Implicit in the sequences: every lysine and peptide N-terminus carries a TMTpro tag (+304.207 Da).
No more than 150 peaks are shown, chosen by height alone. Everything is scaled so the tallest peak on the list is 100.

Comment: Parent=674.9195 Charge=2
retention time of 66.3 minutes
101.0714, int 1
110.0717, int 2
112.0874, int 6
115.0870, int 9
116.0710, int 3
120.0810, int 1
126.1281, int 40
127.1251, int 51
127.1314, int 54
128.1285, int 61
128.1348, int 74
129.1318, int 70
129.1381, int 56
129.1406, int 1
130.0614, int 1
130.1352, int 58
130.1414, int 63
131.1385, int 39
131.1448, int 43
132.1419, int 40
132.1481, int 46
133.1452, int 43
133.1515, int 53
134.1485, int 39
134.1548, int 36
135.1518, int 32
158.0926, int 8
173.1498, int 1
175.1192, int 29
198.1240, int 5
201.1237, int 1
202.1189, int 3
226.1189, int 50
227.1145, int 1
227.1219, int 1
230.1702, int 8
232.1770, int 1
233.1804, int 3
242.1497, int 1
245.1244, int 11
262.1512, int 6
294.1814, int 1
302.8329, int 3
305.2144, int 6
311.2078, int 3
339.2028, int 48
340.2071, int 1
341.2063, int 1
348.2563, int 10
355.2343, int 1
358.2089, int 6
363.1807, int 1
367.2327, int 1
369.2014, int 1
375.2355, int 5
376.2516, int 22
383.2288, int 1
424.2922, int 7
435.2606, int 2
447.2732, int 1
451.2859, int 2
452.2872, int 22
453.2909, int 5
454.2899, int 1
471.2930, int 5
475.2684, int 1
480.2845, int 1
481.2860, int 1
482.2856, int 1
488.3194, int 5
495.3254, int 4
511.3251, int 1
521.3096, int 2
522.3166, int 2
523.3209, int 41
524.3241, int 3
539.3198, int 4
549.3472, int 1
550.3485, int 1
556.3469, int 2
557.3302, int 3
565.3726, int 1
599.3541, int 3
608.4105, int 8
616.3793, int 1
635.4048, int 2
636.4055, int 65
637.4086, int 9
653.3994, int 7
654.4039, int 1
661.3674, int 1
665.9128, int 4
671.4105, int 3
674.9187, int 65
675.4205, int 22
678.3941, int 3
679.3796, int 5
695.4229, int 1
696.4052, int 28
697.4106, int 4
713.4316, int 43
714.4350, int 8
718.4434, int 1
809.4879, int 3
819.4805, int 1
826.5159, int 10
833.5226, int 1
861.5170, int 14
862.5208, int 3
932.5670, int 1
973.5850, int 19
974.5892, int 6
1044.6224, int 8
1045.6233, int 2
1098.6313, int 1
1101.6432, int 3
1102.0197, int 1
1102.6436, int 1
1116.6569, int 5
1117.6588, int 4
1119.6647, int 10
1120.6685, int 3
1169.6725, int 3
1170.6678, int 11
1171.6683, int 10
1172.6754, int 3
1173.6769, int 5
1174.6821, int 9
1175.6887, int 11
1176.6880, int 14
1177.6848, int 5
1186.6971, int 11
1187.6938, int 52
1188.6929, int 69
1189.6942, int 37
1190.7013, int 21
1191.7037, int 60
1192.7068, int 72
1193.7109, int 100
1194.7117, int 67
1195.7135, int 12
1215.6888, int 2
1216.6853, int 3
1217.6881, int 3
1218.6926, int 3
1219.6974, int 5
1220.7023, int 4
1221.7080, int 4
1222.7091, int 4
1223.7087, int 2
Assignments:
y1 +R 175.1192
y2 +S 262.1512
y3 +L 375.2355
y4 +L 488.3194
y5 +Q 616.3793
y6 +P 713.4316
y7 +I 826.5159
y8 +F 973.5850
b1 +A 376.2516
b2 +F 523.3209
b3 +I 636.4055
b5 +PQ 861.5170
y1-17 158.0926
y2-17 245.1244
y3-17 358.2089
y4-17 471.2930
y5-17 599.3541
y6-18 695.4229
y6-17 696.4052
y7-17 809.4879
a1 348.2563
a2 495.3254
a3 608.4105
a5 833.5226
prec-18^2 665.9128
prec^2 674.9187
int(IPQ) 339.2028
int(QLL) 355.2343
int(IPQL) 452.2872
int(PQLLS) 539.3198
Q immonium 101.0714
R-17 immonium 112.0874
F immonium 120.0810
whole tag 305.2144
reporter 126.1281
reporter 127.1251
reporter 127.1314
reporter 128.1285
reporter 128.1348
reporter 129.1318
reporter 129.1381
reporter 129.1406
reporter 130.1352
reporter 130.1414
reporter 131.1385
reporter 131.1448
reporter 132.1419
reporter 132.1481
reporter 133.1452
reporter 133.1515
reporter 134.1485
reporter 134.1548
reporter 135.1518
int(IPQ) isotope 340.2071
int(IPQL) isotope 453.2909
int(IPQL) 2nd isotope 454.2899
b2 isotope 524.3241
b3 isotope 637.4086
prec^2 isotope 675.4205
y6-17 isotope 697.4106
y6 isotope 714.4350
b5 isotope 862.5208
y8 isotope 974.5892
Sequence: AFIPQLLSR, confident
Elemental formula: C57[13C]7H106N14[15N]2O15
Precursor error: +3.4 ppm
Share of listed intensity explained: 65%
Bonds covered: 8 of 8
Protein: Insulin-degrading enzyme (Ide, Q9JHR7)
Protein positions: 714-722
Stretches of unproven order: none

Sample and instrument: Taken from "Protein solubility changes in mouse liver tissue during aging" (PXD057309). The sample was taken from Mus musculus. Experimental condition: run type: fraction series; material: liver; fraction: 15. The sample was digested using trypsin. MS2 spectra: HCD, acquired on Orbitrap Exploris 480.